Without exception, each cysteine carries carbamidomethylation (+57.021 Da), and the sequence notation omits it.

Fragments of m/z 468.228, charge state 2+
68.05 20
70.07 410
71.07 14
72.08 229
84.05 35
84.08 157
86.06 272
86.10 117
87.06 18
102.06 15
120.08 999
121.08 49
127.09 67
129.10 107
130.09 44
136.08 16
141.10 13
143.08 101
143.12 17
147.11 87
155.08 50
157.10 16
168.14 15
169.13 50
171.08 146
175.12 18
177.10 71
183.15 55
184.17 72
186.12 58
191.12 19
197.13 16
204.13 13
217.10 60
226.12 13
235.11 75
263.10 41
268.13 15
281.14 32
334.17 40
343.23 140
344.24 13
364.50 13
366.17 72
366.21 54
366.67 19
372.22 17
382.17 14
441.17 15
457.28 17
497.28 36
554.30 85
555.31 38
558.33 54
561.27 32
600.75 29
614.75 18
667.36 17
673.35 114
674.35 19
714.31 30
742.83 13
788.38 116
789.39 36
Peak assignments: no ion series assigned
Shortlist: none found

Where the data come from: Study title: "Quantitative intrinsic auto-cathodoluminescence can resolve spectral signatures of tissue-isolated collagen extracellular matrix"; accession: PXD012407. Measurements were performed with Q Exactive as the instrument. Low-resolution MS/MS; allow 0.5 m/z on fragment masses.